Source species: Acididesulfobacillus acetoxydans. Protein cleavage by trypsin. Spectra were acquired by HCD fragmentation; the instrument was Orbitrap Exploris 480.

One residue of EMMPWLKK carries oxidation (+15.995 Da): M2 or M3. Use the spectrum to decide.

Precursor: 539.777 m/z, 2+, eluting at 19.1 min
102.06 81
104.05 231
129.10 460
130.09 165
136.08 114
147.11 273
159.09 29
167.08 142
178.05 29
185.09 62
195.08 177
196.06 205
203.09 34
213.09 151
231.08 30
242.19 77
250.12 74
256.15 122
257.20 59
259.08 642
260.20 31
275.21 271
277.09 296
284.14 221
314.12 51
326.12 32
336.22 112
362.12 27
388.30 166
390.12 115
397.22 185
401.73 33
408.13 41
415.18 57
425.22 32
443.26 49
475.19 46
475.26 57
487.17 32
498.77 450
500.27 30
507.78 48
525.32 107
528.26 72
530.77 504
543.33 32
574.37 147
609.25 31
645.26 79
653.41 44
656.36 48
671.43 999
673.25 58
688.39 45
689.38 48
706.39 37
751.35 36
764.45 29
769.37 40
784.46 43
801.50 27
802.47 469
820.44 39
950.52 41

The signal assigned to b2 at 277.09, y6^2 at 401.73 and y6 at 802.47 is compatible with M2 and not with M3. Site: M2. Peptide: EM[+15.9949]MPWLKK.

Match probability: 99%
Fragment annotation:
| m/z | ion |
|---|---|
| 147.11 | y1 +K |
| 275.21 | y2 +K |
| 388.30 | y3 +L |
| 574.37 | y4 +W |
| 671.43 | y5 +P |
| 336.22 | y5^2 |
| 802.47 | y6 +M |
| 401.73 | y6^2 |
| 475.26 | y7^2 +M[+15.9949] |
| 277.09 | b2 +EM[+15.9949] |
| 408.13 | b3 +M |
| 129.10 | y1-H2O |
| 130.09 | y1-NH3 |
| 257.20 | y2-H2O |
| 443.26 | y7-CH4SO^2 |
| 213.09 | b2-CH4SO |
| 259.08 | b2-H2O |
| 390.12 | b3-H2O |
| 487.17 | b4-H2O |
| 673.25 | b5-H2O |
| 102.06 | a1 |
| 507.78 | parent-CH4SO^2 |
| 530.77 | parent-H2O^2 |
| 242.19 | internal LK |
| 256.15 | internal PW-CO |
| 284.14 | internal PW |
| 397.22 | internal PWL |
| 415.18 | internal MPW |
| 525.32 | internal PWLK |
| 528.26 | internal MPWL |
| 104.05 | imm M |
| 159.09 | imm W |